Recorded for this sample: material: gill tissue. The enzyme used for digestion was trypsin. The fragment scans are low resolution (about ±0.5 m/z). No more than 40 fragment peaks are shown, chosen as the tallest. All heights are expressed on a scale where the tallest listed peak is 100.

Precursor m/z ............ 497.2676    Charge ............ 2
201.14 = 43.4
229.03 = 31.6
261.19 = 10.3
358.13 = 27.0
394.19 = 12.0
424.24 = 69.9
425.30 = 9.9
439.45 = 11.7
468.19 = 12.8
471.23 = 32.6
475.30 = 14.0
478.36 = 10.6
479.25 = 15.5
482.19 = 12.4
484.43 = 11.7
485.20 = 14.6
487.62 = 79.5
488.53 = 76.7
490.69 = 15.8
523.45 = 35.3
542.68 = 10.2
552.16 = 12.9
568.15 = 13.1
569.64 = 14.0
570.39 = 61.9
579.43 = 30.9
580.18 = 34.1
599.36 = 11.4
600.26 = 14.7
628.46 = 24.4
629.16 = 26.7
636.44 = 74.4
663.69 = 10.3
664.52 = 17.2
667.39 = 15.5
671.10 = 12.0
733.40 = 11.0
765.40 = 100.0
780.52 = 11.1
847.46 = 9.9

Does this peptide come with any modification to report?
No.

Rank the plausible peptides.
DLELVYNK - 0.99

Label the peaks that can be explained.
261.19 -> y2, 424.24 -> y3, 523.45 -> y4, 636.44 -> y5, 765.40 -> y6, 229.03 -> b2, 358.13 -> b3, 471.23 -> b4, 570.39 -> b5, 733.40 -> b6, 847.46 -> b7, 201.14 -> a2, 425.30 -> y3 iso1

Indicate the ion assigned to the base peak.
m/z 765.40, ion y6, the last 6 residues (ELVYNK), charge 1+.

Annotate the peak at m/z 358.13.
For m/z 358.13, the assignment is b3: the first 3 residues (DLE), charge 1+.

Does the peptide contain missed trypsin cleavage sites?
Count: 0.

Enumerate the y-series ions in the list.
y2, y3, y4, y5 and y6.